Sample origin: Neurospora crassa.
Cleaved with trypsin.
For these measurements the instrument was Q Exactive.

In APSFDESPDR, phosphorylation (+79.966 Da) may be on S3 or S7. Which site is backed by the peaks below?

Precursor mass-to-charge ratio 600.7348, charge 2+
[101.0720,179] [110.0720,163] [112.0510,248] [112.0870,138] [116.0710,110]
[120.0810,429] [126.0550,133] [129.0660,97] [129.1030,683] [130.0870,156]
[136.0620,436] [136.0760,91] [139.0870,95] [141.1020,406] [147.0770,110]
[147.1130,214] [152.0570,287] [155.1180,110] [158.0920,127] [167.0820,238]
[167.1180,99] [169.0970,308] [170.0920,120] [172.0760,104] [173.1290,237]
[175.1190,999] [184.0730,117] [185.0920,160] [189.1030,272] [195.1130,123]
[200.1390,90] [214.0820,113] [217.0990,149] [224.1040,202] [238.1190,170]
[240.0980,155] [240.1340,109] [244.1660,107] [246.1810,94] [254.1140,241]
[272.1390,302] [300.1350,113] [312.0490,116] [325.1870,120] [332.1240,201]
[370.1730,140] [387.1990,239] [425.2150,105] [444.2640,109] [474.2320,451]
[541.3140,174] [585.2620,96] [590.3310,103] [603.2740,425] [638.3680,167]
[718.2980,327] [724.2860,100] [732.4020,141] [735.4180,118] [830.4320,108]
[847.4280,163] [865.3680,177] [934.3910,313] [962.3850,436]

The modification resides on S3; written in full, APS[Phospho]FDESPDR. Fits S3, not S7: y4 at 474.2320, y5 at 603.2740 and y6 at 718.2980.

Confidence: very high
Fragment ions:
112.0870 → immonium R-NH3
120.0810 → immonium F
141.1020 → a2
158.0920 → y1-NH3
169.0970 → b2
175.1190 → y1
238.1190 → b3-H3PO4
272.1390 → y2-H2O
370.1730 → y3-NH3
387.1990 → y3
474.2320 → y4
585.2620 → y5-H2O
603.2740 → y5
718.2980 → y6
865.3680 → y7
934.3910 → y8-H3PO4